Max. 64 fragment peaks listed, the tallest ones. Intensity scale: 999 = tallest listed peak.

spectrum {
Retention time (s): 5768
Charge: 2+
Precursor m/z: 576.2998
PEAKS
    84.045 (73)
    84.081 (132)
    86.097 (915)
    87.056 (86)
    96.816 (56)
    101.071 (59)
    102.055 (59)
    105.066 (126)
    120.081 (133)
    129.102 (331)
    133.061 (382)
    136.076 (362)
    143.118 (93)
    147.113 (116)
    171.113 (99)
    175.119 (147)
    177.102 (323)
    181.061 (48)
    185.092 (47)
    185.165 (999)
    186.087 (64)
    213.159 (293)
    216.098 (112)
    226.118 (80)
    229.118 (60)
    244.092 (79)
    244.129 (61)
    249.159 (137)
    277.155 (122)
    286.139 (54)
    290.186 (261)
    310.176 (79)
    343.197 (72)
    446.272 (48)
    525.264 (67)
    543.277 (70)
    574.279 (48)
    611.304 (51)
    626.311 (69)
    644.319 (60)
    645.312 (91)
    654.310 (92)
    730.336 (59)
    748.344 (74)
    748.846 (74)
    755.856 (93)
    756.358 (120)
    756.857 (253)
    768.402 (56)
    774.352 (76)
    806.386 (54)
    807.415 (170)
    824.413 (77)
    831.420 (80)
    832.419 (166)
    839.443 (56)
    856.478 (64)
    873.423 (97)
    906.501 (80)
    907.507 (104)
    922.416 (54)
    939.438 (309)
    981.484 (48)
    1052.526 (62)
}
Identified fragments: 147.113 y1+ +K, 611.304 y5+, 981.484 y9+, 1052.526 y10+ +A, 171.113 b2+ +VA, 129.102 y1-H2O+, 143.118 a2+, 84.045 imm E-H2O, 84.081 imm K-NH3, 86.097 imm L/I, 102.055 imm E
Match: VAAEAVLSM[+31.9898]TK [40%]

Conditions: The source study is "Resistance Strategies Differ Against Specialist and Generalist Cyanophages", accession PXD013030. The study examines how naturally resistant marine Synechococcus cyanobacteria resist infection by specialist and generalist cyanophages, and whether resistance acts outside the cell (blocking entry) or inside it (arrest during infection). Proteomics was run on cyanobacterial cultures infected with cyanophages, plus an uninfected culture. Sample details: organism: Synechococcus; treatment: cyanophage infection. Digestion was done with trypsin. Instrument and fragmentation method: Q Exactive, HCD.